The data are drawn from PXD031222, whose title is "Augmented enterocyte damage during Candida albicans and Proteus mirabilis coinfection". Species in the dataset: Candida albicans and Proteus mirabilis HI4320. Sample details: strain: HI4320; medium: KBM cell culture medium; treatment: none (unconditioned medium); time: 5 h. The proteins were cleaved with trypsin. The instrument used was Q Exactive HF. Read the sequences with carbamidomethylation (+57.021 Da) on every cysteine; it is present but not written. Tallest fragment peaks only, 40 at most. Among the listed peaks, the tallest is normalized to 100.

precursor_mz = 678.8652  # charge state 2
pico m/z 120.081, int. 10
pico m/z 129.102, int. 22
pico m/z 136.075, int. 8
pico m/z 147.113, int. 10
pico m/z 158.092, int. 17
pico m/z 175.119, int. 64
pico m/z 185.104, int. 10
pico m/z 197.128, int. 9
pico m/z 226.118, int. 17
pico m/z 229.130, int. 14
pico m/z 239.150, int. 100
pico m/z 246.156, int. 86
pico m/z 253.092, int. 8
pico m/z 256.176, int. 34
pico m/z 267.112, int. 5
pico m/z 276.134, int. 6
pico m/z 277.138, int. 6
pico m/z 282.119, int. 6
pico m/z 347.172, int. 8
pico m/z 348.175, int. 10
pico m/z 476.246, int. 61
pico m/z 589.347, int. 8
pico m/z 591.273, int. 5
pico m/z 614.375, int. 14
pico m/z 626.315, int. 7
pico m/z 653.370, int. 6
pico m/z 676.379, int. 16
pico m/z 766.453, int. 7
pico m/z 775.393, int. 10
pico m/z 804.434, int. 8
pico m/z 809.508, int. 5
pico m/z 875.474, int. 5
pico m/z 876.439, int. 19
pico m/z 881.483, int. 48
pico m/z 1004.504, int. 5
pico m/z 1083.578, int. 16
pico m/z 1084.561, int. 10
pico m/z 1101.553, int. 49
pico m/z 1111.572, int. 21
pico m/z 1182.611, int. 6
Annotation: y1 +R at 175.119, y2 +A at 246.156, y4 +TE at 476.246, y5 +D at 591.273, y7 +AL at 775.393, y8 +T at 876.439, y9 +Q at 1004.504, y10 +P at 1101.553, b2 +VR at 256.176, b6 at 653.370, b7 +L at 766.453, b8 +D at 881.483, b10 +TE at 1111.572, b11 +A at 1182.611, y1-NH3 at 158.092, y2-NH3 at 229.130, b2-NH3 at 239.150, a10 at 1083.578, internal PQ at 226.118, internal PQTALD at 626.315
Peptide call: VRPQTALDTEAR - 0.99
Elemental formula: C56H97N19O20; Monoisotopic mass: 1355.7157 Da; Explained intensity: 76%; Species: Proteus mirabilis; Observed mass: 1355.716 Da; Residues whose order the peaks leave open: V1-R2, T9-E10